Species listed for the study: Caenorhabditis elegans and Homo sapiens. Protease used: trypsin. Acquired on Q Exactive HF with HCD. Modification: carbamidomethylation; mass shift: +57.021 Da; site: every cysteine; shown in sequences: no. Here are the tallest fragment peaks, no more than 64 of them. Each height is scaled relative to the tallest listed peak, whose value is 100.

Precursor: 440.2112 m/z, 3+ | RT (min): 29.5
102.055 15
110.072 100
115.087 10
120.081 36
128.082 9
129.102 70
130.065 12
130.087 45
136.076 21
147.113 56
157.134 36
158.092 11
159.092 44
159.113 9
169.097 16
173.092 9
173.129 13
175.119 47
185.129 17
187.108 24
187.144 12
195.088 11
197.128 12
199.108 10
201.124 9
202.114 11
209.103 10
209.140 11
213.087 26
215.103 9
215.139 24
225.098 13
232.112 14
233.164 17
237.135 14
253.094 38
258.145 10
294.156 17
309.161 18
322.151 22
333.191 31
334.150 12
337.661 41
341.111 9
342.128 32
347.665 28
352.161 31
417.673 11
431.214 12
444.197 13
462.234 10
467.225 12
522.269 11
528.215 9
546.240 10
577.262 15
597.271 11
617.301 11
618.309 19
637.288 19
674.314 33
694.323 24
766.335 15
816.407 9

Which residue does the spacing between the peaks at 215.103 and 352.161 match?
The separation is 137.058, consistent with histidine (H) at residue mass 137.059.

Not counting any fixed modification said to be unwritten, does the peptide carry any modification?
Yes - deamidation on N2.

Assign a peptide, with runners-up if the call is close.
VN[Deamidated]HVGHPDEWK [high, 98%]

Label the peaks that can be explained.
- 147.113: y1+
- 333.191: y2+
- 462.234: y3+
- 577.262: y4+
- 674.314: y5+
- 337.661: y5++
- 215.103: b2+
- 352.161: b3+
- 129.102: y1-H2O+
- 130.087: y1-NH3+
- 334.150: b3-H2O+
- 187.108: a2+
- 294.156: int. HVG
- 342.128: int. PDE
- 431.214: int. HVGH
- 102.055: Imm-E
- 110.072: Imm-H
- 159.092: Imm-W

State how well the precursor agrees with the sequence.
With a calculated m/z of 440.2107, the error comes to +1.2 ppm.

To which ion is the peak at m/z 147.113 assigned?
m/z 147.113 is identified as y1+, representing the last residue (K), charge 1+.